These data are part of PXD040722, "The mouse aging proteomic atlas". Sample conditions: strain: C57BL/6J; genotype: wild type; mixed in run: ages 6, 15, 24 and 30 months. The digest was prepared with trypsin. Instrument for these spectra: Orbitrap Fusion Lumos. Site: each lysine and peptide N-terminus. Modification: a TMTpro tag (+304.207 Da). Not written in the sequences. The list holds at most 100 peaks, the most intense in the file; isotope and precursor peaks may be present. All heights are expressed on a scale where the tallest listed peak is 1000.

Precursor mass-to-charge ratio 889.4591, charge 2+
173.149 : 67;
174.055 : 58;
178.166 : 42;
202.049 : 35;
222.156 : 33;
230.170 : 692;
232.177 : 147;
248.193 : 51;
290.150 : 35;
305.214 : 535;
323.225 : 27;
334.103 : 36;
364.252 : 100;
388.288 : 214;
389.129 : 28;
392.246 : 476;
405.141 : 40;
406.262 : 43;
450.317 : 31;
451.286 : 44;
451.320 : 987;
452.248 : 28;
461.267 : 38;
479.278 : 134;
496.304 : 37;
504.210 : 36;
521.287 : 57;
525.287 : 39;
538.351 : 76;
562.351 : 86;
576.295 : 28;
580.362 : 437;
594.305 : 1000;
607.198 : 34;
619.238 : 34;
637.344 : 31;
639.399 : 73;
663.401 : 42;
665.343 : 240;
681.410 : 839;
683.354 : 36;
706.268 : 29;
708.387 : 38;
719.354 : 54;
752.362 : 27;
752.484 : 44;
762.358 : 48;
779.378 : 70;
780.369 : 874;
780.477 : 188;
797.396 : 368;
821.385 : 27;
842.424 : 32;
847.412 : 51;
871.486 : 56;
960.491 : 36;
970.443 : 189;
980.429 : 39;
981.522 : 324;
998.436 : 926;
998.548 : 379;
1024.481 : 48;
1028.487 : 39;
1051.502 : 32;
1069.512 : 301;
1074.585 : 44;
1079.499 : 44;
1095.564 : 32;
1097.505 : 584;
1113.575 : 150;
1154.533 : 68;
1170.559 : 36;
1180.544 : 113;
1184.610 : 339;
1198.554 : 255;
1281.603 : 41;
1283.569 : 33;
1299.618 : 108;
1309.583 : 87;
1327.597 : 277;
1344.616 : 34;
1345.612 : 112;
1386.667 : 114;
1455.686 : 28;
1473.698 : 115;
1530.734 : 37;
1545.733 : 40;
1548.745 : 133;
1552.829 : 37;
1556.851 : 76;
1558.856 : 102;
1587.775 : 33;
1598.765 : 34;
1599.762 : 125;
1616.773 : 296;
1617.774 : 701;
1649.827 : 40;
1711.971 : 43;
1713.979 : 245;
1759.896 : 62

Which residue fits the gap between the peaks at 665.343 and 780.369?
The interval measures 115.026 and matches aspartate (D), residue mass 115.027.

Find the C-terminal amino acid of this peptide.
Residue: lysine (K).

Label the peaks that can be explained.
305.214 cleaved tag, 334.103 internal-DW[+31.9898], 364.252 a1, 389.129 internal-SDAD, 392.246 b1, 405.141 internal-ADW[+31.9898], 451.286 a2, 451.320 y1, 461.267 b2-H2O, 479.278 b2, 504.210 internal-ADW[+31.9898]V, 562.351 y2-H2O, 576.295 b3-H2O, 580.362 y2, 594.305 b3, 637.344 a4, 663.401 y3-H2O, 665.343 b4, 681.410 y3, 762.358 b5-H2O, 780.369 b5, 780.477 y4, 970.443 a6, 980.429 b6-H2O, 981.522 y5-NH3, 998.436 b6, 998.548 y5, 1069.512 a7, 1079.499 b7-H2O, 1095.564 y6-H2O, 1097.505 b7, 1113.575 y6, 1170.559 a8, 1180.544 b8-H2O, 1184.610 y7, 1198.554 b8, 1309.583 b9-H2O, 1327.597 b9, 1386.667 y9

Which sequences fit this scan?
#1 SSDADW[+31.9898]VTEK (very likely, 90%)

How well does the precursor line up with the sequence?
Expected m/z 889.4586; deviation +0.5 ppm.

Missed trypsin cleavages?
Count: 0.

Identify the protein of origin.
Complement factor B (Cfb, P04186), residues 326 to 335 (shared; other genes: 1).